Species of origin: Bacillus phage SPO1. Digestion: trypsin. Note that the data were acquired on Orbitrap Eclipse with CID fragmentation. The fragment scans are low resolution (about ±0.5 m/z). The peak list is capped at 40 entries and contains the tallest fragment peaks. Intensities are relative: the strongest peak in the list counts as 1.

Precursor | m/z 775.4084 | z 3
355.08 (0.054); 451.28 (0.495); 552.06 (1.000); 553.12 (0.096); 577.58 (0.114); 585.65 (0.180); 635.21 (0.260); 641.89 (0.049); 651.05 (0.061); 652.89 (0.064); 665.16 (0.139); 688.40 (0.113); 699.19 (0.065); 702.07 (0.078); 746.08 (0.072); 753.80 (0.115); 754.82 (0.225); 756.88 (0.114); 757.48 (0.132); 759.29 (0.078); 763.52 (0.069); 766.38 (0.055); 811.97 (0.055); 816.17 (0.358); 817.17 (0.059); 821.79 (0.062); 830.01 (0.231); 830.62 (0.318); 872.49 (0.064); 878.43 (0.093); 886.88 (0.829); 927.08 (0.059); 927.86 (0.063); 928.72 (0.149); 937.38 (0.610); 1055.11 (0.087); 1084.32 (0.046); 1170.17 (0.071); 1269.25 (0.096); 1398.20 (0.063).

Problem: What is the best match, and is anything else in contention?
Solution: (tmtpro)-SFNYPQEVQDM(ox)ITK(tmtpro) (prob. 99%)

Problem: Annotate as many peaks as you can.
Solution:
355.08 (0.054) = ?; 451.28 (0.495) = y1; 552.06 (1.000) = y2; 553.12 (0.096) = y2+i; 577.58 (0.114) = y7^2; 585.65 (0.180) = b7^2; 635.21 (0.260) = b8^2; 641.89 (0.049) = y8^2; 651.05 (0.061) = ?; 652.89 (0.064) = b3; 665.16 (0.139) = y3; 688.40 (0.113) = ?; 699.19 (0.065) = b9^2; 702.07 (0.078) = ?; 746.08 (0.072) = ?; 753.80 (0.115) = ?; 754.82 (0.225) = y10^2; 756.88 (0.114) = b10^2; 757.48 (0.132) = ?; 759.29 (0.078) = ?; 763.52 (0.069) = ?; 766.38 (0.055) = ?; 811.97 (0.055) = ?; 816.17 (0.358) = b4; 817.17 (0.059) = b4+i; 821.79 (0.062) = ?; 830.01 (0.231) = ?; 830.62 (0.318) = b11^2; 872.49 (0.064) = ?; 878.43 (0.093) = ?; 886.88 (0.829) = b12^2; 927.08 (0.059) = y5; 927.86 (0.063) = ?; 928.72 (0.149) = b13-18^2 or b13-17^2; 937.38 (0.610) = b13^2; 1055.11 (0.087) = y6; 1084.32 (0.046) = ?; 1170.17 (0.071) = b7; 1269.25 (0.096) = b8; 1398.20 (0.063) = ?.